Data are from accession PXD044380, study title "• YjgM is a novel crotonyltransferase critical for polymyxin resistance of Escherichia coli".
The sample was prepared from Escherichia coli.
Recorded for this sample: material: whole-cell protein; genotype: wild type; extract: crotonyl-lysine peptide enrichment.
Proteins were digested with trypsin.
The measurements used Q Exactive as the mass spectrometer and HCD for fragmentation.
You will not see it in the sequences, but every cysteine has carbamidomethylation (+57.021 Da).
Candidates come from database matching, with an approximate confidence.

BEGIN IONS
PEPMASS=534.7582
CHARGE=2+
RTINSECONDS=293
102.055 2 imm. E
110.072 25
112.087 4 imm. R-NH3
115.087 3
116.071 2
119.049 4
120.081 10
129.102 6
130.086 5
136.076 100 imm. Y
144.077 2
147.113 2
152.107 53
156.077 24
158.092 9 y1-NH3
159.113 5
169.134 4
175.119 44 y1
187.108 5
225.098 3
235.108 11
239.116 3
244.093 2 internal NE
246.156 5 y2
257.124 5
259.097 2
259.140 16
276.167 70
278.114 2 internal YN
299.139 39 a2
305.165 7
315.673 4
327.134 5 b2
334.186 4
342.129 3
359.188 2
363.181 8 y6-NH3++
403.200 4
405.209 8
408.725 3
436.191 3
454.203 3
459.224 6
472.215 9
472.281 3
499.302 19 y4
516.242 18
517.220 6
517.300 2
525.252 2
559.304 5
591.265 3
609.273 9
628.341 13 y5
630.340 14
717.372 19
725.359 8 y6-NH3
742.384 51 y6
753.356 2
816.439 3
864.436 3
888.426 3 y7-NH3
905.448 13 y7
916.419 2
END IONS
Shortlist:
#1 YYNEGK[Crotonyl]AR: near certain
Modified residues: crotonylation on K6
Mass error: -1.6 ppm
Share of listed intensity explained: 45%
Backbone bonds with an ion: 6 of 7
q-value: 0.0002
Species: Escherichia coli
Residues whose order the peaks leave open: G5-K6